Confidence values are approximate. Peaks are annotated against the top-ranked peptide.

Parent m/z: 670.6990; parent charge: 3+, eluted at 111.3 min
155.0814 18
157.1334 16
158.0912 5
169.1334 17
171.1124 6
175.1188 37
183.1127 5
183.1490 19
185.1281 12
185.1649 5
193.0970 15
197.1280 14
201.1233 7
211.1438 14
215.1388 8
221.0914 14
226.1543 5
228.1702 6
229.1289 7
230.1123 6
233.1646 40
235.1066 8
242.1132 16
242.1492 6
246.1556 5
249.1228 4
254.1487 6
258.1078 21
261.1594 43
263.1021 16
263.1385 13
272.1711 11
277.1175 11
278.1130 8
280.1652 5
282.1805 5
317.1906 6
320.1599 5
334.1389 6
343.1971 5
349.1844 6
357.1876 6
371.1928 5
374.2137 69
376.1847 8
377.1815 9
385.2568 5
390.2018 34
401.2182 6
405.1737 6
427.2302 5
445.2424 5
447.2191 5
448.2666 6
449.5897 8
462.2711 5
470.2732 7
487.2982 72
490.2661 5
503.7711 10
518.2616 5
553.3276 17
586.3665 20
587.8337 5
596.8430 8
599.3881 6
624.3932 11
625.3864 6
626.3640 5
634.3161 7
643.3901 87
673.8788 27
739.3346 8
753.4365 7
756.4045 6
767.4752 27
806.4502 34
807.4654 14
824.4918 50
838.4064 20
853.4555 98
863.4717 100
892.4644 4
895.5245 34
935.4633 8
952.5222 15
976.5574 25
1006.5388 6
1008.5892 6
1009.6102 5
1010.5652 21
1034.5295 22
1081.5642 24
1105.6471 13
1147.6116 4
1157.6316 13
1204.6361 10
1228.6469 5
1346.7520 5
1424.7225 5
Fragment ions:
| m/z | ion |
|---|---|
| 175.1188 | y_1 +R |
| 246.1556 | y_2 +A |
| 317.1906 | y_3 +A |
| 374.2137 | y_4 +G |
| 487.2982 | y_5 +L |
| 586.3665 | y_6 +V |
| 643.3901 | y_7 +G |
| 806.4502 | y_8 +Y |
| 863.4717 | y_9 +G |
| 976.5574 | y_10 +L |
| 228.1702 | b_2 +VK |
| 634.3161 | b_6 |
| 838.4064 | b_8 +FG |
| 935.4633 | b_9 +P |
| 1034.5295 | b_10 +V |
| 1147.6116 | b_11 +L |
| 1204.6361 | b_12 +G |
| 1424.7225 | b_14 +YG |
| 158.0912 | y_1-NH3 |
| 229.1289 | y_2-NH3 |
| 357.1876 | y_4-NH3 |
| 470.2732 | y_5-NH3 |
| 626.3640 | y_7-NH3 |
| 211.1438 | b_2-NH3 |
| 282.1805 | b_3-NH3 |
| 1006.5388 | a_10 |
| 242.1492 | LGA internal |
| 254.1487 | GPV internal |
| 278.1130 | GYG internal |
| 320.1599 | YGV internal |
| 377.1815 | GYGV internal |
| 401.2182 | FGPV internal |
Peptide candidates:
  VKAGYDFGPVLGYGVLGAAR	0.99
PTMs: none
Chemical formula: C94H144N24O25
Error: +0.9 ppm
Intensity explained: 41%
Backbone bonds with an ion: 14 of 19
Measured neutral mass: 2009.075 Da
Stretches of unproven order: V1-K2, A3-D6, F7-G8
Probably co-isolated: AADLFTQFDASYPGSPLAAEAHLKR, 4+, precursor 669.84. Ions: b_3 258.1078, b_4 371.1928, b_5 518.2616, y_5 624.3932, y_6 753.4365, y_9 1008.5892, y_10 1105.6471, y_13 1346.7520

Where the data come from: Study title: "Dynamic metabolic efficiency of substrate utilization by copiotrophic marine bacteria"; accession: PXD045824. The study covers Alteromonas macleodii and Ruegeria pomeroyi DSS-3. The sample: strain: DSS-3; material: cells; medium: acetate. Protein cleavage by trypsin. Instrument used: Orbitrap Fusion.